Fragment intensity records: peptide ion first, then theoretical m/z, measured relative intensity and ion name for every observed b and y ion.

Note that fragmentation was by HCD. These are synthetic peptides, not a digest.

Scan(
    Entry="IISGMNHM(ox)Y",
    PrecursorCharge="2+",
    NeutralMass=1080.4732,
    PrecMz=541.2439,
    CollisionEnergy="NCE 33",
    x=[182.081, 227.175, 314.207, 329.117, 466.175, 580.218, 711.259, 768.280, 855.312, 968.396],
    intensity=[14, 33, 4, 7, 27, 11, 5, 15, 100, 13],
    label=["y1", "b2", "b3", "y2", "y3", "y4", "y5", "y6", "y7", "y8"]
)

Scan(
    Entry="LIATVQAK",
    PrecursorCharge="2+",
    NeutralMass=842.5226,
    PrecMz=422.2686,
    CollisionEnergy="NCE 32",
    x=[147.113, 218.150, 227.175, 298.213, 346.208, 445.277, 546.325, 617.362, 697.424, 730.446],
    intensity=[9, 19, 30, 2, 28, 18, 20, 100, 2, 12],
    label=["y1", "y2", "b2", "b3", "y3", "y4", "y5", "y6", "b7", "y7"]
)

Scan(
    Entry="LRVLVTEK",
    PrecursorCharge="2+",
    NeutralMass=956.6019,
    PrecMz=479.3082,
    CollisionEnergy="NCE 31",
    x=[147.113, 270.192, 276.155, 341.734, 369.261, 377.203, 476.271, 482.345, 581.413, 589.356, 682.461, 688.424, 811.504],
    intensity=[83, 10, 25, 4, 2, 31, 5, 26, 61, 3, 61, 12, 100],
    label=["y1", "b2", "y2", "b6 2+", "b3", "y3", "y4", "b4", "b5", "y5", "b6", "y6", "b7"]
)

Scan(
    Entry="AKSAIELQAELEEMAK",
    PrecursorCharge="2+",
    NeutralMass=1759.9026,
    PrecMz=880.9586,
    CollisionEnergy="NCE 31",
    x=[147.113, 200.139, 218.150, 287.171, 349.190, 358.208, 471.293, 478.233, 600.335, 607.276, 642.346, 713.419, 720.360, 772.387, 781.393, 841.478, 845.440, 849.402, 920.439, 1041.557, 1048.498, 1161.582, 1283.684, 1290.625, 1403.709, 1412.727, 1474.746, 1561.778],
    intensity=[34, 63, 25, 26, 23, 27, 27, 28, 27, 23, 14, 22, 32, 4, 4, 16, 21, 31, 68, 15, 54, 68, 4, 100, 34, 14, 20, 33],
    label=["y1", "b2", "y2", "b3", "y3", "b4", "b5", "y4", "b6", "y5", "b12 2+", "b7", "y6", "b14 2+", "y14 2+", "b8", "y15 2+", "y7", "y8", "b10", "y9", "y10", "b12", "y11", "y12", "b13", "y13", "y14"]
)

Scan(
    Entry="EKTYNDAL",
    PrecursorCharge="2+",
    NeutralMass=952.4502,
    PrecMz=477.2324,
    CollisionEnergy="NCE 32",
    x=[132.102, 203.139, 258.145, 359.193, 636.299, 751.326, 822.363],
    intensity=[100, 23, 11, 9, 6, 50, 8],
    label=["y1", "y2", "b2", "b3", "b5", "b6", "b7"]
)

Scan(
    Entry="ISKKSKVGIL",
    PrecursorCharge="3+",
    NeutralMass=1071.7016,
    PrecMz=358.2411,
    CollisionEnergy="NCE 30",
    x=[132.102, 201.123, 229.160, 245.186, 329.218, 336.724, 372.753, 386.258, 401.276, 414.769, 436.800, 457.313, 471.311, 480.316, 529.371, 544.345, 616.403, 672.440, 744.498, 771.509, 828.530],
    intensity=[100, 12, 1, 6, 1, 3, 6, 5, 41, 70, 14, 79, 29, 80, 5, 2, 22, 5, 43, 4, 50],
    label=["y1", "b2", "b4 2+", "y2", "b3", "b6 2+", "y7 2+", "b7 2+", "y4", "b8 2+", "y8 2+", "b4", "b9 2+", "y9 2+", "y5", "b5", "y6", "b6", "y7", "b7", "b8"]
)

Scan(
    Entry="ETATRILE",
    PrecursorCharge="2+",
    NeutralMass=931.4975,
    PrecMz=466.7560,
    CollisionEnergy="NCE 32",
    x=[148.060, 231.098, 261.145, 302.135, 393.229, 530.330, 559.283, 631.377, 672.367, 702.414, 785.452, 803.462],
    intensity=[47, 6, 18, 2, 2, 27, 9, 56, 8, 100, 5, 12],
    label=["y1", "b2", "y2", "b3", "b7 2+", "y4", "b5", "y5", "b6", "y6", "b7", "y7"]
)

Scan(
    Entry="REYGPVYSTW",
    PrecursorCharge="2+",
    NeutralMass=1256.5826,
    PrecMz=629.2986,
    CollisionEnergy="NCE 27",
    x=[205.097, 302.148, 306.145, 351.682, 393.177, 433.214, 449.214, 476.730, 506.236, 556.240, 702.357, 865.420, 952.452, 1053.500],
    intensity=[63, 7, 38, 3, 6, 7, 4, 3, 12, 8, 100, 62, 41, 70],
    label=["y1", "b5 2+", "y2", "b6 2+", "y3", "b7 2+", "b3", "b8 2+", "b4", "y4", "b6", "b7", "b8", "b9"]
)

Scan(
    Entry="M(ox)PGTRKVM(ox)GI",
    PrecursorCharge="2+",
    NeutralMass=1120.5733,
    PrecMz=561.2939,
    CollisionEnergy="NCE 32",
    x=[132.102, 189.123, 245.095, 302.117, 336.159, 393.718, 435.227, 439.250, 467.236, 487.776, 495.747, 559.266, 687.361, 719.423, 786.429, 820.471, 877.492, 933.464, 974.545],
    intensity=[16, 25, 31, 7, 55, 31, 100, 37, 46, 94, 27, 7, 18, 9, 57, 19, 81, 6, 61],
    label=["y1", "y2", "b2", "b3", "y3", "b7 2+", "y4", "y8 2+", "b8 2+", "y9 2+", "b9 2+", "b5", "b6", "y6", "b7", "y7", "y8", "b8", "y9"]
)

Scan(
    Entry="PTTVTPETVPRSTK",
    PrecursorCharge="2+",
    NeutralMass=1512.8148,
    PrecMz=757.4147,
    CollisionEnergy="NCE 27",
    x=[199.108, 300.155, 399.224, 500.271, 507.783, 558.306, 588.346, 658.364, 684.362, 687.415, 708.888, 788.462, 917.505, 926.483, 1014.558, 1115.605, 1214.674, 1315.722],
    intensity=[5, 9, 16, 30, 4, 6, 13, 15, 1, 3, 8, 6, 1, 3, 100, 39, 7, 6],
    label=["b2", "b3", "b4", "b5", "y9 2+", "y10 2+", "y5", "y12 2+", "b13 2+", "y6", "y13 2+", "y7", "y8", "b9", "y9", "y10", "y11", "y12"]
)

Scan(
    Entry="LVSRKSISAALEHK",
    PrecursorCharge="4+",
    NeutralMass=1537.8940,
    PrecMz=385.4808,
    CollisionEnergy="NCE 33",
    x=[142.589, 147.113, 207.111, 213.160, 263.653, 284.172, 290.168, 299.171, 300.192, 334.690, 336.214, 378.206, 413.214, 436.272, 442.921, 456.293, 471.790, 475.944, 507.309, 526.298, 584.388, 597.336, 663.878, 668.373, 671.420, 713.412, 755.405, 1013.610],
    intensity=[5, 59, 3, 20, 13, 100, 2, 12, 2, 7, 13, 7, 42, 2, 17, 3, 7, 19, 5, 54, 5, 61, 9, 30, 14, 5, 36, 4],
    label=["y2 2+", "y1", "y3 2+", "b2", "y4 2+", "y2", "y8 3+", "y5 2+", "b3", "y6 2+", "b6 2+", "y7 2+", "y3", "b8 2+", "y12 3+", "b4", "b9 2+", "y13 3+", "b10 2+", "y4", "b5", "y5", "y12 2+", "y6", "b6", "y13 2+", "y7", "b10"]
)

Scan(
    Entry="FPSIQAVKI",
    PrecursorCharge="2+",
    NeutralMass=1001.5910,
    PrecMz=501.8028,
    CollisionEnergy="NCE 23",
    x=[132.102, 245.128, 260.197, 332.160, 359.265, 379.742, 428.269, 430.302, 436.255, 558.361, 573.303, 644.340, 671.445, 743.409, 758.477, 855.530, 871.504],
    intensity=[7, 18, 23, 4, 3, 2, 100, 6, 5, 10, 4, 6, 6, 32, 40, 17, 6],
    label=["y1", "b2", "y2", "b3", "y3", "y7 2+", "y8 2+", "y4", "b8 2+", "y5", "b5", "b6", "y6", "b7", "y7", "y8", "b8"]
)

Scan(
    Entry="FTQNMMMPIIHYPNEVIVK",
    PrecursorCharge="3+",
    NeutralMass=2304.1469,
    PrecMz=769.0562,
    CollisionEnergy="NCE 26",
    x=[147.113, 246.181, 249.123, 359.265, 377.182, 458.334, 491.225, 549.801, 606.343, 622.265, 711.411, 776.931, 798.472, 842.452, 907.972, 961.535, 964.993, 1029.023, 1079.547, 1080.028, 1094.483, 1098.594, 1211.678, 1421.815],
    intensity=[8, 10, 18, 7, 3, 3, 10, 13, 10, 13, 100, 59, 38, 79, 49, 23, 77, 30, 8, 10, 2, 26, 10, 13],
    label=["y1", "y2", "b2", "y3", "b3", "y4", "b4", "y9 2+", "y10 2+", "b5", "y12 2+", "y13 2+", "y7", "y14 2+", "y15 2+", "y8", "y16 2+", "y17 2+", "y18 2+", "b18 2+", "b9", "y9", "y10", "y12"]
)